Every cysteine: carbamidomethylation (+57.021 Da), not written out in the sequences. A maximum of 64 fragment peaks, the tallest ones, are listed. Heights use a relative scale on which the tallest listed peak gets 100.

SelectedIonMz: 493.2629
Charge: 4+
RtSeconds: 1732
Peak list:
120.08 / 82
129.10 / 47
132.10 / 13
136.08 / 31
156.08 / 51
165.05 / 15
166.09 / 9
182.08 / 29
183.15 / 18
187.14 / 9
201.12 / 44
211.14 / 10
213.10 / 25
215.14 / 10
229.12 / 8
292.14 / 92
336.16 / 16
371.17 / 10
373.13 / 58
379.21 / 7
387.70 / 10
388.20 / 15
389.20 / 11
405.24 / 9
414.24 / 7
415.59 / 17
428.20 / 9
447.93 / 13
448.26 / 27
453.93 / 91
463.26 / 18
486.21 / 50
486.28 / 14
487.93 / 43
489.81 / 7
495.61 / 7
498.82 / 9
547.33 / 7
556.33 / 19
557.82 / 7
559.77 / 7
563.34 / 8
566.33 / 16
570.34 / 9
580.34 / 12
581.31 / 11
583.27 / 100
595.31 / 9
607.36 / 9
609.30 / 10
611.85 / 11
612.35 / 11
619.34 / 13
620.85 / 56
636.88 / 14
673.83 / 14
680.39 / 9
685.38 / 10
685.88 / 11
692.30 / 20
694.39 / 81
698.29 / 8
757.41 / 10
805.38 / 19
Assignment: DLGRKKAKVDEFPLCGH
How sure: 0.99
Modifications: only the fixed ones | Molecular formula: C86H140N26O25S | Theoretical neutral mass: 1969.0204 Da | Explained intensity: 57% | Bond coverage: 10 of 16 | Measured neutral mass: 1969.022 Da | Residues the ladder does not order: D1-L2, G3-K5, K6-V9
Peak identities: 120.08 (F immonium) | 156.08 (y1) | 183.15 (PL-CO internal) | 201.12 (a2) | 211.14 (PL internal) | 213.10 (y2) | 229.12 (b2) | 292.14 (y5 2+) | 371.17 (PLC internal) | 373.13 (y3) | 414.24 (b11 3+) | 428.20 (PLCG internal) | 463.26 (b12 3+) | 486.21 (y4) | 489.81 (b9-H2O 2+) | 495.61 (b13 3+) | 498.82 (b9 2+) | 547.33 (b10-H2O 2+) | 556.33 (b10 2+) | 570.34 (b5) | 581.31 (y15 3+) | 583.27 (y5) | 611.85 (b11-H2O 2+) | 612.35 (b11-H2O 2+ M+1) | 620.85 (b11 2+) | 685.38 (b12-H2O 2+) | 685.88 (b12-NH3 2+) | 694.39 (b12 2+)

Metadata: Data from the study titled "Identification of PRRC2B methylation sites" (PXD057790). The biological source of the sample is Homo sapiens. Anti-HA immunoprecipitation from HEK 293T cells; S-trap digestion with chymotrypsin, reduction and alkylation, Oasis HLB cleanup; nanoAcquity nanoLC on Q Exactive Plus, DDA Top10; Proteome Discoverer search for arginine methylation. Experimental condition: strain: HEK 293T; extract: chymotrypsin digest. The protein sample was treated with chymotrypsin for digestion. Dissociation method: HCD.